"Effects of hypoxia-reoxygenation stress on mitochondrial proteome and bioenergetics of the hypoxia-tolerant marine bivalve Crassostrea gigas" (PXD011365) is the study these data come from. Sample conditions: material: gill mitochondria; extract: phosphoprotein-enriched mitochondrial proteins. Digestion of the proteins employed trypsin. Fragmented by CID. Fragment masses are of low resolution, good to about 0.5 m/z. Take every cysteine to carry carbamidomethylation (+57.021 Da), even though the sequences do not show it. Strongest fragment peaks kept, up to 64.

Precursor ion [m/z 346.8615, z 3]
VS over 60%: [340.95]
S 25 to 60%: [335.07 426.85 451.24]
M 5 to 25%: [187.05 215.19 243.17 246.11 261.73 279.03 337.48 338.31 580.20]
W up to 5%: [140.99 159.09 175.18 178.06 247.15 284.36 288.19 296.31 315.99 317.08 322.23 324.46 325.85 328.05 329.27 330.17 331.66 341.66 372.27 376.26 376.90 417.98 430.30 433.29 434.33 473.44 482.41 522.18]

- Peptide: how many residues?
  10 amino acid residues.

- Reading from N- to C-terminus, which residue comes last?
  R = arginine.

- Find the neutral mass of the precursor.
  The neutral mass is 1037.563 Da, from (m/z − 1.00728) × 3.

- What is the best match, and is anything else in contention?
  1) GETALHLAAR (near certain, 99%)

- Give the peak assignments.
  y8^2 426.85
y2 246.11
b2 187.05
y7^2 376.26
y9^3 328.05

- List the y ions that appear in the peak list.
  y2, y7, y8 and y9.

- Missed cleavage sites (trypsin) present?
  None.